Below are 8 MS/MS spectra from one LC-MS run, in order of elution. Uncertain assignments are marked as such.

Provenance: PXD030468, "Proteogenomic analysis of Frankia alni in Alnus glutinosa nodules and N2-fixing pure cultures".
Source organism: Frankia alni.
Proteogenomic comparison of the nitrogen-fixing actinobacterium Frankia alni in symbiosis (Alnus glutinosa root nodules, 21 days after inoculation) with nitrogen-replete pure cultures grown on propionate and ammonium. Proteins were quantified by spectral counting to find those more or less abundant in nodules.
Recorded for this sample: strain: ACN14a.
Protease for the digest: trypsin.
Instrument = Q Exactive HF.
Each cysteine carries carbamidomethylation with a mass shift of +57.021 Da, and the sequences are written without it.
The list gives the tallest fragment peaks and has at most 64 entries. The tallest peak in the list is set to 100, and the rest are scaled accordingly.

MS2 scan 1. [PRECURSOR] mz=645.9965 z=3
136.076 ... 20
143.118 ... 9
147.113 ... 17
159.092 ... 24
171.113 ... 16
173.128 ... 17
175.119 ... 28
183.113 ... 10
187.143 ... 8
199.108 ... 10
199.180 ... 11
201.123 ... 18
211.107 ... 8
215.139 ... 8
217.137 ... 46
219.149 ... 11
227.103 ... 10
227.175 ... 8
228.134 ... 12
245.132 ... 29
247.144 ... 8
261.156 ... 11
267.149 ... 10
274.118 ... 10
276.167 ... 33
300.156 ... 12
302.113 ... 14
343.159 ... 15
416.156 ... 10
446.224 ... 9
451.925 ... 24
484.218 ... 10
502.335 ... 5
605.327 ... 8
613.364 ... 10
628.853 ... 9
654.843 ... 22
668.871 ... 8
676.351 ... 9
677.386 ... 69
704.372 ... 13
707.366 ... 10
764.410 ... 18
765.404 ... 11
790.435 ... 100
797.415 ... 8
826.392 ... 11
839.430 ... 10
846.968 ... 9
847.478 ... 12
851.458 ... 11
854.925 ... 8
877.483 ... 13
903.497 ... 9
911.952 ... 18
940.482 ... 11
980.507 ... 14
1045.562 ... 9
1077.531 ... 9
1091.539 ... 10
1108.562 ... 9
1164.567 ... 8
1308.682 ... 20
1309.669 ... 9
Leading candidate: LGLSVDWSHTYATIDTR as its M+1 isotope
Estimated confidence: almost certain
Competing matches: nothing close
Formula: C86H131N23O28
Explained intensity: 19%
Species: Frankia alni
Order taken from the database: L1-G2, S4-W7, Y11-A12, T13-D15
Annotated peaks: 175.119 = y1, 276.167 = y2, 605.327 = y5, 839.430 = y7, 940.482 = y8, 1077.531 = y9, 1164.567 = y10, 826.392 = y14^2+, 171.113 = b2, 143.118 = a2, 136.076 = Y immonium, 159.092 = W immonium

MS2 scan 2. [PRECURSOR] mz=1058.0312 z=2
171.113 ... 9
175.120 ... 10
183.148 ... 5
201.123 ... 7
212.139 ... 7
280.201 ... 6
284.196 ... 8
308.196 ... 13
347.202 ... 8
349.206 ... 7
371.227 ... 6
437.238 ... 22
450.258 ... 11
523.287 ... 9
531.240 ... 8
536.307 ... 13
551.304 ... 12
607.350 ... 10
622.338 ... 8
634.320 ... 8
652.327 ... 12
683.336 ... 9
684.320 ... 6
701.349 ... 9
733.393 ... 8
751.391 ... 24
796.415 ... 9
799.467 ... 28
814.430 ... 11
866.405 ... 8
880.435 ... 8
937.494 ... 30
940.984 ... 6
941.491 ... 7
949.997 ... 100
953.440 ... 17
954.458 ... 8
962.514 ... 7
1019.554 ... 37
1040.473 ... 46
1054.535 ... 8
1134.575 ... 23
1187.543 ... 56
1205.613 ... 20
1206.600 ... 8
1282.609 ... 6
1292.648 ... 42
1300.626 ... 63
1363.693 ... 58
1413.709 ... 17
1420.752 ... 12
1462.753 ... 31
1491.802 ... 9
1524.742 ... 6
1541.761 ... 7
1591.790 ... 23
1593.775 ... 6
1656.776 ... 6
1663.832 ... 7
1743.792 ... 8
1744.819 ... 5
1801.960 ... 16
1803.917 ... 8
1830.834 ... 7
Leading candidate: AGSPPIEVASADGYPELLATR as its M+1 isotope
Estimated confidence: highly likely
Competing matches: nothing close
Formula: C93H148N24O32
Explained intensity: 53%
Species: Frankia alni
Order taken from the database: A1-S3, P5-I6, P15-L18, A19-T20
Annotated peaks: 175.120 = y1, 347.202 = y3, 799.467 = y7, 962.514 = y8, 1019.554 = y9, 1134.575 = y10, 1205.613 = y11, 1292.648 = y12, 1363.693 = y13, 1462.753 = y14, 1591.790 = y15, 796.415 = y15^2+, 1801.960 = y17, 949.997 = y18^2+, 523.287 = b6, 652.327 = b7, 751.391 = b8, 940.984 = y18-18^2+, 941.491 = y18-17^2+, 634.320 = b7-18, 733.393 = b8-18, 171.113 = internal VA, 308.196 = internal PPI, 437.238 = internal PPIE, 536.307 = internal PPIEV

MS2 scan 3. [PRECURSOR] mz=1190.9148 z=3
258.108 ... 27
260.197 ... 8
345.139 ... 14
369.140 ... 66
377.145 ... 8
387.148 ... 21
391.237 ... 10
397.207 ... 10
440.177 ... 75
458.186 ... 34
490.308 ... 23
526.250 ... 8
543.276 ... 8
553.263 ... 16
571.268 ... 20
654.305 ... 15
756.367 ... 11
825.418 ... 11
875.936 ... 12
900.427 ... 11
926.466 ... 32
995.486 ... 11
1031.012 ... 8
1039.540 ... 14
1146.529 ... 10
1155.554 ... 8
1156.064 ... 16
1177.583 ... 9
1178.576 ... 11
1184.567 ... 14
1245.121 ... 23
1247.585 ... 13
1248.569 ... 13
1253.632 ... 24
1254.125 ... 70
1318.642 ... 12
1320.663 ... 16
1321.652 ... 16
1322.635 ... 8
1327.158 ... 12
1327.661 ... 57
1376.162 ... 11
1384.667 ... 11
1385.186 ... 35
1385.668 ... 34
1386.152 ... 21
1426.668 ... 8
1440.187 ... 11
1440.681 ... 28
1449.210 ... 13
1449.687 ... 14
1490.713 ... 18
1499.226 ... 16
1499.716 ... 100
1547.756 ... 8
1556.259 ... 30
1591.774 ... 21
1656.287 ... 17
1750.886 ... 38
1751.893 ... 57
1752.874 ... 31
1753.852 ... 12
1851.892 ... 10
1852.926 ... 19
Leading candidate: EQEAITQ[Deamidated]DFPVSYAHTPSFVGSHITGYDVMLK as its M+2 isotope
Estimated confidence: more likely than not
Competing matches: EQEAITQDFPVSYAHTPSFVGSHITGYDVMLK as its M+3 isotope (less likely)
Species: Frankia alni
Annotated peaks (best match): 260.197 = y2, 391.237 = y3, 490.308 = y4, 825.418 = y7, 926.466 = y8, 1039.540 = y9, 1320.663 = y12, 1750.886 = y16, 875.936 = y16^2+, 1155.554 = y21^2+, 1253.632 = y23^2+, 1327.158 = y24^2+, 1384.667 = y25^2+, 1449.210 = y26^2+, 1499.716 = y27^2+, 1556.259 = y28^2+, 1591.774 = y29^2+, 1656.287 = y30^2+, 258.108 = b2, 387.148 = b3, 458.186 = b4, 571.268 = b5, 1245.121 = y23-17^2+, 1318.642 = y24-17^2+, 1376.162 = y25-17^2+, 1440.187 = y26-18^2+, 1440.681 = y26-17^2+, 1490.713 = y27-18^2+, 1547.756 = y28-17^2+, 369.140 = b3-18, 440.177 = b4-18, 553.263 = b5-18, 654.305 = b6-18, 543.276 = a5, 1184.567 = precursor-17^3+, 1156.064 = y21^2+ isotope, 1254.125 = y23^2+ isotope, 1327.661 = y24^2+ isotope, 1751.893 = y16 isotope

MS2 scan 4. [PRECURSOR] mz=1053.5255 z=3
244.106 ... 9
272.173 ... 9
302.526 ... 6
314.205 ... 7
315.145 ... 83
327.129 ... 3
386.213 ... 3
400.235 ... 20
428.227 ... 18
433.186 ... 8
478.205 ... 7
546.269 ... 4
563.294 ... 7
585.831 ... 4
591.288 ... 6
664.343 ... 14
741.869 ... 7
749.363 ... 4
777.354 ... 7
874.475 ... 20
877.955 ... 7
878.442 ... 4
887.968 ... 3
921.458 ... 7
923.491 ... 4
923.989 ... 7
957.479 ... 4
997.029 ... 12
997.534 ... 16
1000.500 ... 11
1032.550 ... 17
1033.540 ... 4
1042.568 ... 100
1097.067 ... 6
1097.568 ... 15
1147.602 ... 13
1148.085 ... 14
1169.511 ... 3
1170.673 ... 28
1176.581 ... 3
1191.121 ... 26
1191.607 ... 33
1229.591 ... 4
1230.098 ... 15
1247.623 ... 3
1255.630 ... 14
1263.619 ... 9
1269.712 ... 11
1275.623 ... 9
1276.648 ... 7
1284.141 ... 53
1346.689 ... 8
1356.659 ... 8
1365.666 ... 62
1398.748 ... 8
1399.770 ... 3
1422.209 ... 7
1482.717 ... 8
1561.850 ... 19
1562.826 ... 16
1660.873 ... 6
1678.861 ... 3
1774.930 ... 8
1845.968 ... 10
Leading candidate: AGWIYGESTEAFANVYEVKPAPLPAGTYR as its M+1 isotope
Estimated confidence: almost certain
Competing matches: nothing close
Formula: C147H213N35O43
Explained intensity: 75%
Species: Frankia alni
Order taken from the database: A1-W3, P20-A21, P22-L23, P24-R29
Annotated peaks: 664.343 = y6, 874.475 = y8, 1042.568 = y10, 1170.673 = y11, 585.831 = y11^2+, 1269.712 = y12, 1398.748 = y13, 1561.850 = y14, 1660.873 = y15, 1774.930 = y16, 887.968 = y16^2+, 1845.968 = y17, 923.491 = y17^2+, 997.029 = y18^2+, 1032.550 = y19^2+, 1097.067 = y20^2+, 1147.602 = y21^2+, 1191.121 = y22^2+, 1255.630 = y23^2+, 1284.141 = y24^2+, 1365.666 = y25^2+, 1422.209 = y26^2+, 315.145 = b3, 428.227 = b4, 591.288 = b5, 777.354 = b7, 1247.623 = b23^2+, 1275.623 = y24-17^2+, 1356.659 = y25-18^2+, 400.235 = a4, 563.294 = a5, 749.363 = a7, 244.106 = internal GW, 923.989 = y17^2+ isotope, 997.534 = y18^2+ isotope, 1097.568 = y20^2+ isotope

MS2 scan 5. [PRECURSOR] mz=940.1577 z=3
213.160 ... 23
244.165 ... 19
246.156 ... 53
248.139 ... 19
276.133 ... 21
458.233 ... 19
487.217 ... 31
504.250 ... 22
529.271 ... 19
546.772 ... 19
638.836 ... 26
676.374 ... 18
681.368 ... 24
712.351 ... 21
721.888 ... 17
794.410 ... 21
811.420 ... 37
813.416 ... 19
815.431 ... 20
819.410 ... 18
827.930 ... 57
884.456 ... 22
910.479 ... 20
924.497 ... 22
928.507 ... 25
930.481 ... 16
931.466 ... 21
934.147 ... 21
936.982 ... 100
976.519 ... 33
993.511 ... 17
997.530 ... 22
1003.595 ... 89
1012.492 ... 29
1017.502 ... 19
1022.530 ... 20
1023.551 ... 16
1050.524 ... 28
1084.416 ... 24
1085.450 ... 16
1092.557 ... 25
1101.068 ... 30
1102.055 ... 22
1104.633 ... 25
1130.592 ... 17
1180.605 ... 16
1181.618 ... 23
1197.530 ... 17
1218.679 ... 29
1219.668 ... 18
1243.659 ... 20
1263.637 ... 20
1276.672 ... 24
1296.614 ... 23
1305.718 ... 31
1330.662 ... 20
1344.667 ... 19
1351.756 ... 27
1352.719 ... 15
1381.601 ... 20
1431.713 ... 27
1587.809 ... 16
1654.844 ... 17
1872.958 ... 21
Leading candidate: QFLDIGTGIPTSPNLHEIAQGVAPDAR as its M+1 isotope
Estimated confidence: almost certain
Competing matches: nothing close
Formula: C124H197N35O40
Explained intensity: 33%
Species: Frankia alni
Order taken from the database: Q1-F2, L3-D4, G6-G8, P10-S12, P13-L15, H16-E17, Q20-V22, P24-D25, A26-R27
Annotated peaks: 246.156 = y2, 458.233 = y4, 529.271 = y5, 813.416 = y8, 884.456 = y9, 997.530 = y10, 1263.637 = y12, 1587.809 = y15, 794.410 = y15^2+, 1872.958 = y18, 936.982 = y18^2+, 993.511 = y19^2+, 1101.068 = y22^2+, 276.133 = b2, 504.250 = b4, 1180.605 = b23^2+, 1092.557 = y22-17^2+, 487.217 = b4-17, 248.139 = a2, 934.147 = precursor-17^3+

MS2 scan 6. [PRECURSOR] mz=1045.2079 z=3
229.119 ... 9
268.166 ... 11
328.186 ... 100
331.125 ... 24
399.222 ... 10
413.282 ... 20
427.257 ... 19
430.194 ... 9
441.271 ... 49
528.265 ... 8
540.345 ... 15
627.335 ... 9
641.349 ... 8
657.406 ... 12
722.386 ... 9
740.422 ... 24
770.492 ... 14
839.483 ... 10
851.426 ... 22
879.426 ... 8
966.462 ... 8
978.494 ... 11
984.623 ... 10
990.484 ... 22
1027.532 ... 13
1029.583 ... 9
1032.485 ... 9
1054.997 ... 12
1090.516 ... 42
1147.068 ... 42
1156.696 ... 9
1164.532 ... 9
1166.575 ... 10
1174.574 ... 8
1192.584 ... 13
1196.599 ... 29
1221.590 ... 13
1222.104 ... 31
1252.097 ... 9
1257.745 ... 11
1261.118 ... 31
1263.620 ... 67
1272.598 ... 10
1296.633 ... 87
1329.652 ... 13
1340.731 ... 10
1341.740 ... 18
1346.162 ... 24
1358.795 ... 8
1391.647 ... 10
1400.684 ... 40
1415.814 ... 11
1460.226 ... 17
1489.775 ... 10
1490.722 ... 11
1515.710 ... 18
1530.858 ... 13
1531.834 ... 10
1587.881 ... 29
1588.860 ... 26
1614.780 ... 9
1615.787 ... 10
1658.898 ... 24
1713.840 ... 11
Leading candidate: IVDLVAEVIAEHEVVDHPSLDEVFATER as its M+2 isotope
Estimated confidence: almost certain
Competing matches: nothing close
Formula: C139H219N35O47
Explained intensity: 62%
Species: Frankia alni
Order taken from the database: I1-V2, H12-E13, S19-L20, V23-R28
Annotated peaks: 722.386 = y6, 851.426 = y7, 966.462 = y8, 1166.575 = y10, 1263.620 = y11, 1400.684 = y12, 1515.710 = y13, 1614.780 = y14, 1713.840 = y15, 990.484 = y17^2+, 1054.997 = y18^2+, 1090.516 = y19^2+, 1147.068 = y20^2+, 1196.599 = y21^2+, 1261.118 = y22^2+, 1296.633 = y23^2+, 1346.162 = y24^2+, 1460.226 = y26^2+, 328.186 = b3, 441.271 = b4, 540.345 = b5, 740.422 = b7, 839.483 = b8, 1252.097 = y22-18^2+, 229.119 = internal DL, 399.222 = internal DLVA, 427.257 = internal VDLV, 1615.787 = y14 isotope

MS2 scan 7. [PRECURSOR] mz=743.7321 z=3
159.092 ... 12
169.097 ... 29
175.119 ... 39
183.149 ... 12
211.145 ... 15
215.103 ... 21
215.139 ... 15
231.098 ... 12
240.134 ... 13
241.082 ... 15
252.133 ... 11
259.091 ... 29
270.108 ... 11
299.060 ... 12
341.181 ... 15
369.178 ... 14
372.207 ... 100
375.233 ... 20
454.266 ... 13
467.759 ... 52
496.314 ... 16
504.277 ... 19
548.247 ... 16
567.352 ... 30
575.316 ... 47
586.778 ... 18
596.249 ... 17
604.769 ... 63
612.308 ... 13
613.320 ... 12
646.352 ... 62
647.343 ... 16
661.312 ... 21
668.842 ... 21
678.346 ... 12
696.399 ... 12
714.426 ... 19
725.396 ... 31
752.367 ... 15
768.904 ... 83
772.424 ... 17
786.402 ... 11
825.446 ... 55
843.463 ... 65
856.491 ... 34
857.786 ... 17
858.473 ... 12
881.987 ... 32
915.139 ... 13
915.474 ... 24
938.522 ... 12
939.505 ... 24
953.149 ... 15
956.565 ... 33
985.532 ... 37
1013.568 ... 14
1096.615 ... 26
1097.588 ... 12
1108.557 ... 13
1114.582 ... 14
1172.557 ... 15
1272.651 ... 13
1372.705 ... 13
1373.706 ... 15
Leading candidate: APATLLFEIGTEELPAAEVTR as its M+1 isotope
Estimated confidence: almost certain
Competing matches: nothing close
Formula: C100H162N24O33
Explained intensity: 55%
Species: Frankia alni
Order taken from the database: A1-P2, V19-T20
Annotated peaks: 175.119 = y1, 375.233 = y3, 504.277 = y4, 575.316 = y5, 646.352 = y6, 372.207 = y7^2+, 856.491 = y8, 985.532 = y9, 1114.582 = y10, 1272.651 = y12, 169.097 = b2, 240.134 = b3, 341.181 = b4, 454.266 = b5, 567.352 = b6, 714.426 = b7, 843.463 = b8, 1013.568 = b10, 1372.705 = b13, 725.396 = y7-18, 825.446 = b8-18, 1096.615 = b11-18, 183.149 = internal LP-28, 211.145 = internal LP, 215.139 = internal TL, 231.098 = internal TE, 241.082 = internal EE-18, 259.091 = internal EE, 369.178 = internal PAAE, 496.314 = internal PATLL, 1373.706 = b13 isotope

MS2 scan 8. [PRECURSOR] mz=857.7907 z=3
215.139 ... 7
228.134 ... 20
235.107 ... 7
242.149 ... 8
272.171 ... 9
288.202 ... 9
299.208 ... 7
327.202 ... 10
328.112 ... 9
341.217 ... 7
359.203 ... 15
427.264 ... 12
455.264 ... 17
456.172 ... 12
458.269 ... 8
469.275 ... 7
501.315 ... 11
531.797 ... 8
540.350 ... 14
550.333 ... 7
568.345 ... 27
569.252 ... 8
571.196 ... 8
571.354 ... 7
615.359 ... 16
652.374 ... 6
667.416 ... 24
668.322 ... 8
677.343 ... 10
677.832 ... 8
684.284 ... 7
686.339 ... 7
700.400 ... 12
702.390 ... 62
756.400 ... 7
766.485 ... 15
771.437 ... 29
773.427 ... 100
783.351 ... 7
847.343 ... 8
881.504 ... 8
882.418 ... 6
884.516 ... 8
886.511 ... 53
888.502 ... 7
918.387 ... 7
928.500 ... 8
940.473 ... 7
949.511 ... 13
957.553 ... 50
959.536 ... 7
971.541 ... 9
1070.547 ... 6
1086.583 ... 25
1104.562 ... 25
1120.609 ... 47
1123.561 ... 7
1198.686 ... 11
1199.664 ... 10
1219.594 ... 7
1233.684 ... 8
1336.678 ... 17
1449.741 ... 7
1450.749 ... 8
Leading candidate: GGLVGALVVDPDDQLYAIASNGGVLR as its M+2 isotope
Estimated confidence: highly likely
Competing matches: nothing close
Formula: C113H185N31O37
Explained intensity: 64%
Species: Frankia alni
Order taken from the database: G1-L3, G5-A6, P11-Q14, G22-V24, L25-R26
Annotated peaks: 288.202 = y2, 501.315 = y5, 615.359 = y6, 702.390 = y7, 773.427 = y8, 886.511 = y9, 957.553 = y10, 1120.609 = y11, 1233.684 = y12, 228.134 = b3, 327.202 = b4, 455.264 = b6, 568.345 = b7, 667.416 = b8, 766.485 = b9, 881.504 = b10, 1336.678 = b14, 1449.741 = b15, 427.264 = y4-17, 756.400 = y8-17, 550.333 = b7-18, 299.208 = a4, 540.350 = a7, 235.107 = internal YA, 242.149 = internal QL, 328.112 = internal DPD, 341.217 = internal LVGA, 456.172 = internal PDDQ, 1450.749 = b15 isotope